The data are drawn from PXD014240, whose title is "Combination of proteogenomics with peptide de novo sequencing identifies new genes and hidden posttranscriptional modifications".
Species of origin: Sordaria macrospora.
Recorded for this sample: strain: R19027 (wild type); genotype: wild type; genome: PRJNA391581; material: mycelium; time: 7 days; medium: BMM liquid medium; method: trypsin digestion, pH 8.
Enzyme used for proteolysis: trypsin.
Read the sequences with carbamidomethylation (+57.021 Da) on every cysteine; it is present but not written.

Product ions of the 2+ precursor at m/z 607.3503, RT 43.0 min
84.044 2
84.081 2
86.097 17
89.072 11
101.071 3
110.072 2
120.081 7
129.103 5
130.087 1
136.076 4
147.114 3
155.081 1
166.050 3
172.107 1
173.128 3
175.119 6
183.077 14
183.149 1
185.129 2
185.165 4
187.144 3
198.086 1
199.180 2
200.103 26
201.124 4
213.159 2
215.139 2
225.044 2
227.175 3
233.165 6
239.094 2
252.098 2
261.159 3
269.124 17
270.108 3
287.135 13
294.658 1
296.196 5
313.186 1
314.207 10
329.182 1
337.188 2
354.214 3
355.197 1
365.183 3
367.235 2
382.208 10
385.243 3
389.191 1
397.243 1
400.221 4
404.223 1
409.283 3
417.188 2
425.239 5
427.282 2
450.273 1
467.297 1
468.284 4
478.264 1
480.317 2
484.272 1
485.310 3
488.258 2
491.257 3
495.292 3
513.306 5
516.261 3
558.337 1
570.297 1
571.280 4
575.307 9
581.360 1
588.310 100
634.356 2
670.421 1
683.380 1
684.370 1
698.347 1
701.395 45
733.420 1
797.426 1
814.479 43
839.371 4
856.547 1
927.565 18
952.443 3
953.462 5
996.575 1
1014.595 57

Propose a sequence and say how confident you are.
AQSLLLPSAASR (almost certain)

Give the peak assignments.
y1 at 175.12, y4 at 404.22, y5 at 491.26, y6 at 588.31, y6++ at 294.66, y7 at 701.40, y8 at 814.48, y9 at 927.57, y10 at 1014.60, b2 at 200.10, b3 at 287.14, b4 at 400.22, b5 at 513.31, y6-H2O at 570.30, y6-NH3 at 571.28, y7-H2O at 683.38, y7-NH3 at 684.37, y10-H2O at 996.58, b2-NH3 at 183.08, b3-H2O at 269.12, b3-NH3 at 270.11, b4-H2O at 382.21, b5-H2O at 495.29, a2 at 172.11, a5 at 485.31, int(SL-CO) at 173.13, int(LL-CO) at 199.18, int(SL) at 201.12, int(LL) at 227.18, int(SLL-H2O) at 296.20, int(SLL) at 314.21, int(QSL) at 329.18, imm. Q-NH3 at 84.04, imm. L/I at 86.10, imm. Q at 101.07

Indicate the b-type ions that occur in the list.
b2, b3, b4 and b5.